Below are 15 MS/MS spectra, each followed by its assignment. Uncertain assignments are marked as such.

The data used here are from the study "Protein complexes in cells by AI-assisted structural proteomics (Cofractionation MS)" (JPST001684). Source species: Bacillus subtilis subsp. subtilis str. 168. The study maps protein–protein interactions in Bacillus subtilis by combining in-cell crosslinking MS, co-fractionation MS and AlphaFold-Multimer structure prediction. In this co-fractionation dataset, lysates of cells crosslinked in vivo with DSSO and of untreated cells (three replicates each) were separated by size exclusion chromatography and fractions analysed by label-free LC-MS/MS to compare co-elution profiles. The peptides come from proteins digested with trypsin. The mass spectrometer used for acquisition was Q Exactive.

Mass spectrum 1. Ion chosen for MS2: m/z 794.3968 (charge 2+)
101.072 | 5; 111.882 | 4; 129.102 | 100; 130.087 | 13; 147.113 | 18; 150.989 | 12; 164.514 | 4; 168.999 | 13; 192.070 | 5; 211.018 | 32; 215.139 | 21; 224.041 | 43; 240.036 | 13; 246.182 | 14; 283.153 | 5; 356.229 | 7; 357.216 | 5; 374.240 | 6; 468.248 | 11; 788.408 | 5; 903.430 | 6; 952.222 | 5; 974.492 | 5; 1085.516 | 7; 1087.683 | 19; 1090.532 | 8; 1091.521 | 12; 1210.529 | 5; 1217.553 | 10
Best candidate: EIKDQADEN[Deamidated]GIQVK
Conf.: fairly high
Next best: none close
PTMs: deamidation on N9; Monoisotopic mass: 1586.7788 Da; Cleavages seen: 7 of 13; Organism: Bacillus subtilis; Order taken from the database: E1-K3, D4-Q5, E8-I11
Peaks accounted for: 147.113 = y1, 246.182 = y2, 374.240 = y3, 788.408 = y7, 903.430 = y8, 974.492 = y9, 1217.553 = y11, 129.102 = y1-H2O, 130.087 = y1-NH3, 356.229 = y3-H2O, 357.216 = y3-NH3, 1085.516 = y10-NH3, 468.248 = b4-H2O, 215.139 = a2, 101.072 = Imm-Q

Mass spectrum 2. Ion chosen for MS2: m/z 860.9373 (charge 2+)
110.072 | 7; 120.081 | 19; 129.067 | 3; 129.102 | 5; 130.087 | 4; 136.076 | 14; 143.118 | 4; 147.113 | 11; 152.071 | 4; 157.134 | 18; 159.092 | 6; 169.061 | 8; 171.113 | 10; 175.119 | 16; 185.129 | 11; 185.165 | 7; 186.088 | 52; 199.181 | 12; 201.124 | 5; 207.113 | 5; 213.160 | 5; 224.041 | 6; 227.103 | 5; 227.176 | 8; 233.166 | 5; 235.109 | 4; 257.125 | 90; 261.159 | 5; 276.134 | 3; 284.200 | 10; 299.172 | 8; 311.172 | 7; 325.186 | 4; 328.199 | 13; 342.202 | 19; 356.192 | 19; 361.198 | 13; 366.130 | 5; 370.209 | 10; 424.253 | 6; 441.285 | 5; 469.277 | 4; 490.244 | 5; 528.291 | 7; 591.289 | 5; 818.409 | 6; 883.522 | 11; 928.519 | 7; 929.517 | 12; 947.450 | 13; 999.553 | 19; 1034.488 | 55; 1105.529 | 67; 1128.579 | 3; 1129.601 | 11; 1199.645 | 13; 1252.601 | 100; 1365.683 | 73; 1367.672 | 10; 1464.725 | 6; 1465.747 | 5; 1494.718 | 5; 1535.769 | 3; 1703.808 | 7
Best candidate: none found

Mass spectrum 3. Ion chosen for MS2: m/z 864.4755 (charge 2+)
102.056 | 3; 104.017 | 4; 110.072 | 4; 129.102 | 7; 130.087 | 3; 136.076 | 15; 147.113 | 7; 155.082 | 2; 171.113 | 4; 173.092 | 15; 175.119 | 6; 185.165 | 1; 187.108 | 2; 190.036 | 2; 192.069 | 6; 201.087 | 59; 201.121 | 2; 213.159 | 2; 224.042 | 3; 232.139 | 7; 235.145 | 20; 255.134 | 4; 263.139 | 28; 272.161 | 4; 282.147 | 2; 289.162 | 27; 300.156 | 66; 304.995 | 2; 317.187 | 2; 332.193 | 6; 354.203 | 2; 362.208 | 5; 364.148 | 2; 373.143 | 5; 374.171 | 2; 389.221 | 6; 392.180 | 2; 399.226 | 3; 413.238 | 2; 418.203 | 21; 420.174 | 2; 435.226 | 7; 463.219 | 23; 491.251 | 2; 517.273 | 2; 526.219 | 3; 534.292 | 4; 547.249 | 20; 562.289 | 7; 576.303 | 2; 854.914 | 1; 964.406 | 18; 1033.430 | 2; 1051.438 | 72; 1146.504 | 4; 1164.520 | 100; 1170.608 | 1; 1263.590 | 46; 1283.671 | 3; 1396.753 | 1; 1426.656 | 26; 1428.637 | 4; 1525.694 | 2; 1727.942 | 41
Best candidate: unassigned

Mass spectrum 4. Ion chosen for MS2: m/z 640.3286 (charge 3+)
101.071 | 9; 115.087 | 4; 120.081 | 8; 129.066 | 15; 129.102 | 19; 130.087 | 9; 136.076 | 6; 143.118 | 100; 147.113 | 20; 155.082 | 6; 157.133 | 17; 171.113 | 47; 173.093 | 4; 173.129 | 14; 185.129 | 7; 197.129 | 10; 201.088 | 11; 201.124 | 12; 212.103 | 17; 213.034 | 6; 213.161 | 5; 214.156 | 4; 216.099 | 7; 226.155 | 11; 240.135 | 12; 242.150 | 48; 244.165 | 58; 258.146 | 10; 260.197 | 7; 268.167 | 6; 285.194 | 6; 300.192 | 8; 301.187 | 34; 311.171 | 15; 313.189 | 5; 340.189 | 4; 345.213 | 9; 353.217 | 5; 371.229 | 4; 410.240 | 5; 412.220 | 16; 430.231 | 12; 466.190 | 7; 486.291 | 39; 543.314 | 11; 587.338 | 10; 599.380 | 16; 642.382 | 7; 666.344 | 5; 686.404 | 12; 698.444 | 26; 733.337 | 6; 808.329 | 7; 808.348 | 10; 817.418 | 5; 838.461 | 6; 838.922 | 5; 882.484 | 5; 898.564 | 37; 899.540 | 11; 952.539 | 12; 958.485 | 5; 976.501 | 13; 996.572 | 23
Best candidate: AGLAEESQIPNVVLETPK plus an aluminium ion in place of three protons (+23.958 Da), site not determined
Conf.: fairly high
Next best: none close
Organism: Bacillus subtilis
Peaks accounted for: 147.113 = y1, 244.165 = y2, 345.213 = y3, 587.338 = y5, 686.404 = y6, 996.572 = y9, 129.066 = b2, 242.150 = b3, 313.189 = b4, 466.190 = b5, 129.102 = y1-H2O, 130.087 = y1-NH3, 226.155 = y2-H2O, 882.484 = y8-NH3, 101.071 = a2, 214.156 = a3, 285.194 = a4, 311.171 = int PNV, 410.240 = int PNVV

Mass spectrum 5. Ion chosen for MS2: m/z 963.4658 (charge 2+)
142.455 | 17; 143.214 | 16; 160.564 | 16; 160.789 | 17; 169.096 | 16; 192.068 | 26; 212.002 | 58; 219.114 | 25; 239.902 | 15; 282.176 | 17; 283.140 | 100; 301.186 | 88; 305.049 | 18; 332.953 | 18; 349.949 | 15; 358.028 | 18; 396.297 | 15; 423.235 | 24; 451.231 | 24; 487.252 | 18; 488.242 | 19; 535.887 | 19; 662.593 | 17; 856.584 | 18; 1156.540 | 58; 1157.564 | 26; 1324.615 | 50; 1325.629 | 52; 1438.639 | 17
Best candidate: FATPANPAPQLSEN[Deamidated]GEPGK
Conf.: fairly high
Next best: FATPANPAPQ[Deamidated]LSENGEPGK - very low
Positional isomers that this scan does not fully resolve.
PTMs: deamidation on N14; Monoisotopic mass: 1924.9167 Da; Cleavages seen: 6 of 18; Organism: Bacillus subtilis; Order taken from the database: F1-A2, T3-A5, P7-A8, P9-N14, G15-E16, P17-K19
Peaks accounted for for the first candidate: 301.186 = y3, 487.252 = y5, 1156.540 = y11, 1324.615 = y13, 219.114 = b2, 488.242 = b5, 283.140 = int PAN, 451.231 = int PANPA, 1325.629 = y13 iso1

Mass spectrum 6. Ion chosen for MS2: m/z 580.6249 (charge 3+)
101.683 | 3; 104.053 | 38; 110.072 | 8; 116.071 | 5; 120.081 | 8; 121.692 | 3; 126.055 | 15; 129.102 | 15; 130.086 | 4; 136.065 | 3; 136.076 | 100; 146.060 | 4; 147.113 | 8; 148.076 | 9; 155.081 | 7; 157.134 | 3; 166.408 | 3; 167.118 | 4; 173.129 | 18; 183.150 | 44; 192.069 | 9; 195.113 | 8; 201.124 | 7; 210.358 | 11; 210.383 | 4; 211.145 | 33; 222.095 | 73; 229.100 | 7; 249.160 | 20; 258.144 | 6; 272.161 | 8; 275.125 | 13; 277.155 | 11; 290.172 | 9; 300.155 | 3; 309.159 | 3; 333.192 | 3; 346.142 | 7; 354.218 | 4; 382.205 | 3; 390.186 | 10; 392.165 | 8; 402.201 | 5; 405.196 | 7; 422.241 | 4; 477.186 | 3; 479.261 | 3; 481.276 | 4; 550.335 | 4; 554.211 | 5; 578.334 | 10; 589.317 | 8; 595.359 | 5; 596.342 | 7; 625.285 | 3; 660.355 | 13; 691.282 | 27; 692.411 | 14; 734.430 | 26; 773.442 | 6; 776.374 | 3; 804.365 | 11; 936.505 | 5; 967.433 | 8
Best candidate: HHSDVDIYIAALDE[Methyl]K
Conf.: fairly high
Next best: none close
PTMs: methylation on E14; Monoisotopic mass: 1738.8526 Da; Cleavages seen: 10 of 14; Organism: Bacillus subtilis; Order taken from the database: S3-D4, V5-D6, A11-L12
Peaks accounted for: 147.113 = y1, 290.172 = y2, 405.196 = y3, 589.317 = y5, 660.355 = y6, 773.442 = y7, 936.505 = y8, 275.125 = b2, 477.186 = b4, 691.282 = b6, 346.142 = b6^2+, 804.365 = b7, 967.433 = b8, 129.102 = y1-H2O, 130.086 = y1-NH3, 272.161 = y2-H2O, 776.374 = a7, 300.155 = int ALD, 110.072 = Imm-H, 136.076 = Imm-Y

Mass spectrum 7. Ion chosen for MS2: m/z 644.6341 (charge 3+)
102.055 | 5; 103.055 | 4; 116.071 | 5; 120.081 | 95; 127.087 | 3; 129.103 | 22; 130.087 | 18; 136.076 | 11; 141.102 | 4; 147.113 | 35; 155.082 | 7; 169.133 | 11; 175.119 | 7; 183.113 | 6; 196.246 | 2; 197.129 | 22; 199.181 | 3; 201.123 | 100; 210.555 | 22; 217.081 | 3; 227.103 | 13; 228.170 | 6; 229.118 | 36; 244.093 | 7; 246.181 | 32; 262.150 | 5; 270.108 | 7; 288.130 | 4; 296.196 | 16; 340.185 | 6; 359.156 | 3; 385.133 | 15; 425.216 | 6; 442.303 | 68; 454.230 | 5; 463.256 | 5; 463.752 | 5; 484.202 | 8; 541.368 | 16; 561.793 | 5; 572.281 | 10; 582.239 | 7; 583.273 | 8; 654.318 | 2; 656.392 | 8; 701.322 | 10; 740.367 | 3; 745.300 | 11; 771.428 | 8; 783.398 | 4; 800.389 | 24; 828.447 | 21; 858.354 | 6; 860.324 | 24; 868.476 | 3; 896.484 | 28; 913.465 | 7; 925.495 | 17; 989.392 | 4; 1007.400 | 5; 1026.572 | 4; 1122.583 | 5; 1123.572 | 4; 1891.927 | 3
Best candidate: DLLSEYDFPGDDVPVVK with an aluminium ion in place of three protons (+23.958 Da) (unlocalised)
Conf.: fairly high
Next best: none close
Organism: Bacillus subtilis
Peaks accounted for: 147.113 = y1, 246.181 = y2, 442.303 = y4, 541.368 = y5, 656.392 = y6, 771.428 = y7, 828.447 = y8, 925.495 = y9, 463.256 = y9^2+, 740.367 = y13^2+, 582.239 = b5, 745.300 = b6, 860.324 = b7, 1007.400 = b8, 129.103 = y1-H2O, 130.087 = y1-NH3, 228.170 = y2-H2O, 989.392 = b8-H2O, 127.087 = int PG-CO, 155.082 = int PG, 169.133 = int VP-CO, 183.113 = int LS-H2O, 197.129 = int VP, 201.123 = int LS, 217.081 = int SE, 270.108 = int PGD, 296.196 = int VPV, 385.133 = int PGDD, 484.202 = int PGDDV, 102.055 = Imm-E, 120.081 = Imm-F, 136.076 = Imm-Y

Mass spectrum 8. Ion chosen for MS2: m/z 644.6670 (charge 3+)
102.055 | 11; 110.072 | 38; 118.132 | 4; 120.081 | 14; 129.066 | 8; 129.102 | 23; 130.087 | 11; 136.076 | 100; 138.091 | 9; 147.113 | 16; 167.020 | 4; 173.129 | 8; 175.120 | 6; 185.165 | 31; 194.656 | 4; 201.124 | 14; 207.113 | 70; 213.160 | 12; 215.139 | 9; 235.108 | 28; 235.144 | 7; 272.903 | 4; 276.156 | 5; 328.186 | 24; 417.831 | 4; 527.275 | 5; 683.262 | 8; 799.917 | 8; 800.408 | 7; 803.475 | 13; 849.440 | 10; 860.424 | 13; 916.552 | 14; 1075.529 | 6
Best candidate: AYVSEDDHVLLFR[Methyl]PEK
Conf.: very low
Next best: AYVSEDDHVLLFRPE[Methyl]K - very low
Positional isomers that this scan does not fully resolve.
Peaks accounted for for the first candidate: 147.113 = y1, 276.156 = y2, 803.475 = y6, 916.552 = y7, 799.917 = y13^2+, 849.440 = y14^2+, 235.108 = b2, 129.102 = y1-H2O, 130.087 = y1-NH3, 207.113 = a2, 185.165 = int VL-CO, 213.160 = int VL, 102.055 = Imm-E, 110.072 = Imm-H, 120.081 = Imm-F, 136.076 = Imm-Y

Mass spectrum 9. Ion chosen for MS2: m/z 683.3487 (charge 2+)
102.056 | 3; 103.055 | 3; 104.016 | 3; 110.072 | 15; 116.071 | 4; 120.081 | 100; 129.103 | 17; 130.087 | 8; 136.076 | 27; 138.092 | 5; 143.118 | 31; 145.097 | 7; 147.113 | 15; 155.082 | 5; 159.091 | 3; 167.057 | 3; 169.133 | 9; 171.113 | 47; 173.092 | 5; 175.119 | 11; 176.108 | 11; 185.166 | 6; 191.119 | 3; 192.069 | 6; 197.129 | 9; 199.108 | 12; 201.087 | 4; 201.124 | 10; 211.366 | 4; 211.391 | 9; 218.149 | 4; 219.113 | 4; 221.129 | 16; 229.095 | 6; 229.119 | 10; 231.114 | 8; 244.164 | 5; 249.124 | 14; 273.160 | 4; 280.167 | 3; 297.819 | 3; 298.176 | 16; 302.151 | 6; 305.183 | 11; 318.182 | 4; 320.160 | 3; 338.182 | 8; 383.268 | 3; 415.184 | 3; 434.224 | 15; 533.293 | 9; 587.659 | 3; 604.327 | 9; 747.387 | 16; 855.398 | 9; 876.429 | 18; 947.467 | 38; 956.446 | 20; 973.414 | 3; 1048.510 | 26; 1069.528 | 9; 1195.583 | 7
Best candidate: VAFTAEE[Methyl]AVESAK
Conf.: fairly high
Next best: none close
PTMs: methylation on E7; Monoisotopic mass: 1364.6824 Da; Cleavages seen: 11 of 12; Organism: Bacillus subtilis; Order taken from the database: V1-A2
Peaks accounted for: 147.113 = y1, 218.149 = y2, 305.183 = y3, 434.224 = y4, 533.293 = y5, 604.327 = y6, 747.387 = y7, 876.429 = y8, 947.467 = y9, 1048.510 = y10, 1195.583 = y11, 171.113 = b2, 318.182 = b3, 129.103 = y1-H2O, 130.087 = y1-NH3, 201.124 = y2-NH3, 143.118 = a2, 145.097 = int TA-CO, 155.082 = int TA-H2O, 173.092 = int TA, 191.119 = int AF-CO, 201.087 = int AE, 219.113 = int AF, 221.129 = int FT-CO, 229.119 = int VE, 231.114 = int FT-H2O, 249.124 = int FT, 302.151 = int AFT-H2O, 320.160 = int AFT, 415.184 = int AEE[Methyl]A, 102.056 = Imm-E, 120.081 = Imm-F

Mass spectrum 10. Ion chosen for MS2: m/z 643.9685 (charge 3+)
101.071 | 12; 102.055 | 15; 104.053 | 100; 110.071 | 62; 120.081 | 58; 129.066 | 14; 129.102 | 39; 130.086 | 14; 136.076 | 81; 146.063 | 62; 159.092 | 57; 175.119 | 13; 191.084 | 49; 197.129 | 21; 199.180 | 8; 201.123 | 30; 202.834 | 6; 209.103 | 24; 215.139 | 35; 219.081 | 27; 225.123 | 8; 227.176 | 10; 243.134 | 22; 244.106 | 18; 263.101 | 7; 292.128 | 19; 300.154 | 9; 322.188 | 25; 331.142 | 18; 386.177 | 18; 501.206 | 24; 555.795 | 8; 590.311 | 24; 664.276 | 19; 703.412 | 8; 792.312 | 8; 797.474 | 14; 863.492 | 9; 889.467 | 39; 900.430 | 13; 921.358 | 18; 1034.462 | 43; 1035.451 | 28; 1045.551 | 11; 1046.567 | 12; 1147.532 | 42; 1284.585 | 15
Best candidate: MSGWLAHILEQYDN[Ammonia-loss]NR
Conf.: very low
Next best: MSGWLAHILEQYDNN[Ammonia-loss]R - very low
Positional isomers that this scan does not fully resolve.
Peaks accounted for for the first candidate: 175.119 = y1, 386.177 = y3, 501.206 = y4, 664.276 = y5, 792.312 = y6, 921.358 = y7, 1034.462 = y8, 1147.532 = y9, 1284.585 = y10, 219.081 = b2, 191.084 = a2, 199.180 = int IL-CO, 209.103 = int AH, 215.139 = int LE-CO, 225.123 = int LE-H2O, 227.176 = int IL, 243.134 = int LE, 244.106 = int GW, 292.128 = int QY, 322.188 = int LAH, 331.142 = int SGW, 101.071 = Imm-Q, 102.055 = Imm-E, 104.053 = Imm-M, 110.071 = Imm-H, 136.076 = Imm-Y, 159.092 = Imm-W

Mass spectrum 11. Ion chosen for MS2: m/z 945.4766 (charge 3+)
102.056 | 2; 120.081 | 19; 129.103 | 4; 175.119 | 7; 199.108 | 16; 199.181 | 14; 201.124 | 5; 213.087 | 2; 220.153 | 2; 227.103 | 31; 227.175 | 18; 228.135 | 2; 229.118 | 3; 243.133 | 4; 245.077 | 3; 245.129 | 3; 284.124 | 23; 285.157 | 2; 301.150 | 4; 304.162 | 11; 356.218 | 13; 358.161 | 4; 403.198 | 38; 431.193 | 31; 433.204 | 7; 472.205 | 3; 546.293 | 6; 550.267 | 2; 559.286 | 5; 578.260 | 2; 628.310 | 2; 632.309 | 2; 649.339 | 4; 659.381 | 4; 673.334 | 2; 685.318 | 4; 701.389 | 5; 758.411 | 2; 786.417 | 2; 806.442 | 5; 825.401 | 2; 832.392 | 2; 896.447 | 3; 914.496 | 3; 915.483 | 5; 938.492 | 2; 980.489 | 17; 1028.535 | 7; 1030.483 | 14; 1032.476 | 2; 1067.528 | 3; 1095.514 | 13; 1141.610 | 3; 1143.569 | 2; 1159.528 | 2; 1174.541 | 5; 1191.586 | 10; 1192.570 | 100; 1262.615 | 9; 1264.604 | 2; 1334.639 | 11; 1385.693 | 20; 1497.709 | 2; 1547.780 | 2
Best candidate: LLEPTFGGVNLEDIAAPN[+0.9840]C[+71.0371]FIIEER isolated at M+2
Conf.: fairly high
Next best: none close
Organism: Bacillus subtilis
Peaks accounted for: 175.119 = y1, 304.162 = y2, 433.204 = y3, 546.293 = y4, 659.381 = y5, 806.442 = y6, 980.489 = y7, 1095.514 = y8, 1192.570 = y9, 632.309 = y10^2+, 1334.639 = y11, 227.175 = b2, 356.218 = b3, 701.389 = b6, 758.411 = b7, 914.496 = b9, 1028.535 = b10, 1385.693 = b13, 199.181 = a2, 199.108 = int PT, 201.124 = int DI-CO, 213.087 = int PN[+0.9840], 227.103 = int EP, 228.135 = int NL, 229.118 = int DI, 243.133 = int LE, 245.077 = int ED, 284.124 = int APN[+0.9840], 358.161 = int LED, 403.198 = int PTFG, 472.205 = int NLED, 559.286 = int PTFGGV, 102.056 = Imm-E, 120.081 = Imm-F

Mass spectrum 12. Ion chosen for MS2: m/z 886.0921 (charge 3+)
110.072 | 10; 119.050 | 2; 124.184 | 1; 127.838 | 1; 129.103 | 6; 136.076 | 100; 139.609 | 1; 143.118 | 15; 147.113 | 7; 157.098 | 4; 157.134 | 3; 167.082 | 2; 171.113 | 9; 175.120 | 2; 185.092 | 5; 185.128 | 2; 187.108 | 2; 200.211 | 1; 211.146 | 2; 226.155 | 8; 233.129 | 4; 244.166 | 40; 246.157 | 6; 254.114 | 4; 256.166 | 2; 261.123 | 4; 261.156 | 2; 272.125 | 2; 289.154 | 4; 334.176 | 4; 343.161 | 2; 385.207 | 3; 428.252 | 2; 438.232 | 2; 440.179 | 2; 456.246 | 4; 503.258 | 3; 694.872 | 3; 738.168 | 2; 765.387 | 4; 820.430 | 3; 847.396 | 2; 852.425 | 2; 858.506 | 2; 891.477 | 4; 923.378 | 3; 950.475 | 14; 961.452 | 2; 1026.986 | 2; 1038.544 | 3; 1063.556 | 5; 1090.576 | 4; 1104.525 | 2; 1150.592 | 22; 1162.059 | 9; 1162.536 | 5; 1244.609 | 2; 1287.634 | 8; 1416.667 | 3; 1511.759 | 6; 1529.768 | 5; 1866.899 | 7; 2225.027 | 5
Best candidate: GIYPSSANYSTDLHSLGQYVQE[Methyl]GR
Conf.: very low
Next best: GIYPSSANYSTDLHSLGQYVQEGR[Methyl] - very low
Positional isomers that this scan does not fully resolve.
Peaks accounted for for the first candidate: 175.120 = y1, 503.258 = y4, 765.387 = y6, 950.475 = y8, 1063.556 = y9, 1150.592 = y10, 1287.634 = y11, 852.425 = y15^2+, 1866.899 = y16, 1162.059 = y21^2+, 171.113 = b2, 334.176 = b3, 1104.525 = y20-H2O^2+, 143.118 = a2, 157.098 = int PS-CO, 167.082 = int PS-H2O, 185.092 = int PS, 233.129 = int YP-CO, 254.114 = int QE[Methyl]-H2O, 261.123 = int YP, 272.125 = int QE[Methyl], 343.161 = int PSSA, 110.072 = Imm-H, 136.076 = Imm-Y

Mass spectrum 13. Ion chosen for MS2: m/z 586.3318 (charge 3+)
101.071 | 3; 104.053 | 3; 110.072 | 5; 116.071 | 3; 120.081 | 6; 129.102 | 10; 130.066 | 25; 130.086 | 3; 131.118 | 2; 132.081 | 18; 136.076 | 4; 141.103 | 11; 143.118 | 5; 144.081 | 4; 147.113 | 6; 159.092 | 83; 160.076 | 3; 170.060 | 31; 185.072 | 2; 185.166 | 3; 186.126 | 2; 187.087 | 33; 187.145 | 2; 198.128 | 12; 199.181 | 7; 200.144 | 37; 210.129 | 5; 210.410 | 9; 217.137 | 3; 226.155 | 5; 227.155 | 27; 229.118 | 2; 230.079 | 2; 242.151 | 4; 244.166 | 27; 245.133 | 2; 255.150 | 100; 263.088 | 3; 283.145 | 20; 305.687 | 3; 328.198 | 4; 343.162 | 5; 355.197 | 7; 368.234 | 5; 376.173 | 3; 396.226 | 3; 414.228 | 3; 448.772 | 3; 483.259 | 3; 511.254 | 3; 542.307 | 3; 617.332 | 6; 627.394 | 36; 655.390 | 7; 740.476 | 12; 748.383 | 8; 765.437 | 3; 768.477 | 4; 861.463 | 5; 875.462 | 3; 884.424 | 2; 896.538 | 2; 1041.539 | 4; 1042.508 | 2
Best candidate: KRNE[Methyl]ILQLMMIEPK
Conf.: very low
Next best: KR[Methyl]NEILQLMMIEPK - very low; K[Methyl]RNEILQLMMIEPK - very low
Positional isomers that this scan does not fully resolve.
Peaks accounted for for the first candidate: 147.113 = y1, 244.166 = y2, 617.332 = y5, 748.383 = y6, 861.463 = y7, 542.307 = b4, 655.390 = b5, 328.198 = b5^2+, 768.477 = b6, 896.538 = b7, 448.772 = b7^2+, 129.102 = y1-H2O, 130.086 = y1-NH3, 226.155 = y2-H2O, 355.197 = y3-H2O, 627.394 = a5, 740.476 = a6, 101.071 = Imm-Q, 104.053 = Imm-M

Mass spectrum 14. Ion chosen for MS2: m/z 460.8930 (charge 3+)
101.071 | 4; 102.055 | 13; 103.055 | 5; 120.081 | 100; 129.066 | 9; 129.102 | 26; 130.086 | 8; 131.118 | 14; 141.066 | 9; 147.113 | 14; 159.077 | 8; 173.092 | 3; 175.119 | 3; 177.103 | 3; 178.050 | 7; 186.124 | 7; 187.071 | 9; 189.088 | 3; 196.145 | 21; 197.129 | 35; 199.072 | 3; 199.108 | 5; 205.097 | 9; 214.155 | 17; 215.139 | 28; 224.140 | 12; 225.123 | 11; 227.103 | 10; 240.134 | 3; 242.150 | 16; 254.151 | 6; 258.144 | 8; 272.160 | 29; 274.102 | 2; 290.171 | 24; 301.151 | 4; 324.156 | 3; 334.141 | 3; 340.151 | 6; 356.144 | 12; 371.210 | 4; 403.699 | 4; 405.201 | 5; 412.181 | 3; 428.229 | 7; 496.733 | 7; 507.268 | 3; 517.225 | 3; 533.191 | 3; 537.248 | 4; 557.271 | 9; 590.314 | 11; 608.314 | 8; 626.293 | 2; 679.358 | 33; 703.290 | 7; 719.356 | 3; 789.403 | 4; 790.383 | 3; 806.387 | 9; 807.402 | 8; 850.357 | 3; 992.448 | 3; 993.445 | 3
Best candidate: QLFGESEGKDE[Methyl]K
Conf.: fairly high
Next best: none close
PTMs: methylation on E11; Monoisotopic mass: 1379.6569 Da; Cleavages seen: 8 of 11; Organism: Bacillus subtilis; Order taken from the database: Q1-L2, G4-E5, G8-K9
Peaks accounted for: 147.113 = y1, 290.171 = y2, 405.201 = y3, 590.314 = y5, 719.356 = y6, 806.387 = y7, 403.699 = y7^2+, 992.448 = y9, 496.733 = y9^2+, 242.150 = b2, 129.102 = y1-H2O, 130.086 = y1-NH3, 272.160 = y2-H2O, 258.144 = y4-H2O^2+, 224.140 = b2-H2O, 225.123 = b2-NH3, 371.210 = b3-H2O, 428.229 = b4-H2O, 557.271 = b5-H2O, 537.248 = b10-H2O^2+, 101.071 = a1, 214.155 = a2, 159.077 = int GE-CO, 177.103 = int FG-CO, 186.124 = int GK, 187.071 = int GE, 205.097 = int FG, 274.102 = int GES, 301.151 = int GKD, 334.141 = int FGE, 102.055 = Imm-E, 120.081 = Imm-F, 993.445 = y9 iso1

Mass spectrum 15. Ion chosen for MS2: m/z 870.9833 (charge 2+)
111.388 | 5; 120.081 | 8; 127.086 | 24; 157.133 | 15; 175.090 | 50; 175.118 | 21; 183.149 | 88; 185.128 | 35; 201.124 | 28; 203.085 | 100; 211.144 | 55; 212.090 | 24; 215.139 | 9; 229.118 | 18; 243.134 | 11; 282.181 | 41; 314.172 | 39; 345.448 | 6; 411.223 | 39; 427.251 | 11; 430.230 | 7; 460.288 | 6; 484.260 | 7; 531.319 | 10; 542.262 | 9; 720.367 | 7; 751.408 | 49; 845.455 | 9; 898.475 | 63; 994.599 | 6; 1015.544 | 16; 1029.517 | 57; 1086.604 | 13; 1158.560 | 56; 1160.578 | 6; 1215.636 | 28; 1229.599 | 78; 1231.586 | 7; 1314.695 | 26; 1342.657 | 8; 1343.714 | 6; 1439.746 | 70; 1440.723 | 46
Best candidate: ALEIVEAGIE[Methyl]EVWIR
Conf.: low
Next best: ALEIVEAGIEE[Methyl]VWIR - low
Positional isomers that this scan does not fully resolve.
Organism: Bacillus subtilis
Peaks accounted for for the first candidate: 175.118 = y1, 845.455 = y6, 1015.544 = y8, 1086.604 = y9, 1215.636 = y10, 1314.695 = y11, 185.128 = b2, 314.172 = b3, 427.251 = b4, 157.133 = a2